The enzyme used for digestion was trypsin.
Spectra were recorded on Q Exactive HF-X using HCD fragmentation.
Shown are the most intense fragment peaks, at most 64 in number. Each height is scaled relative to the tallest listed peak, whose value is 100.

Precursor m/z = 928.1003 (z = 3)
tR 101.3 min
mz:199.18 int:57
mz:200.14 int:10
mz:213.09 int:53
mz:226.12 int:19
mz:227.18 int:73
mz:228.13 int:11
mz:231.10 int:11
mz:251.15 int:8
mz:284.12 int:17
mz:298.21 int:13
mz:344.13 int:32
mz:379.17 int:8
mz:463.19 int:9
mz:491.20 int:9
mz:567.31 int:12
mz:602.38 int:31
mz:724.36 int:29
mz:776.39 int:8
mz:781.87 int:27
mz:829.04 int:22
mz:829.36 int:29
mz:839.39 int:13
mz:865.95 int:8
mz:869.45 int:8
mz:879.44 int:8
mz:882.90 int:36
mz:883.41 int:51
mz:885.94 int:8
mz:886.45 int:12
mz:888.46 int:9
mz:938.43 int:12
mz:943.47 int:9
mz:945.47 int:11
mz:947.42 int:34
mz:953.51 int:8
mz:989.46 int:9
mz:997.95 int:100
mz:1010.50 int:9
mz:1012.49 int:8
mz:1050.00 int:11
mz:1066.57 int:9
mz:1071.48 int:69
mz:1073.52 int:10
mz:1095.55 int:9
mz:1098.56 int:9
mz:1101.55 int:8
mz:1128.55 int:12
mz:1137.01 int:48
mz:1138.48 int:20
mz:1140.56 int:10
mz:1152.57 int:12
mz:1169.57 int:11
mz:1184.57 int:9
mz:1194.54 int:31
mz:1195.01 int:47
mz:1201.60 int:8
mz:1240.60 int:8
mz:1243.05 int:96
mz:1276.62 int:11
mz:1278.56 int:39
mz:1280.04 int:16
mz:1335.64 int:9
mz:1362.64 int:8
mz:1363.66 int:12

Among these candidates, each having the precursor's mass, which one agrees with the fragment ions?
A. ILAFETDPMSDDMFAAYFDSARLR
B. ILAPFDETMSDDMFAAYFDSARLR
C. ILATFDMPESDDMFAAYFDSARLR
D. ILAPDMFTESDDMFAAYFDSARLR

D

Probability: 99%
Marked peaks: a2 (199.18), int(PD) (213.09), b2 (227.18), int(TE) (231.10), int(APD) (284.12), b3 (298.21), int(PDM) (344.13), int(PDMF) (491.20), y5 (602.38), y12++ (724.36), y13++ (781.87), y14++ (839.39), y15++ (882.90), y15++ isotope (883.41), y16-H2O++ (938.43), y16++ (947.42), y17++ (997.95), y8-NH3 (1010.50), y18++ (1071.48), y9 (1098.56), y19++ (1137.01), y10-NH3 (1152.57), y21++ (1243.05), y22++ (1278.56)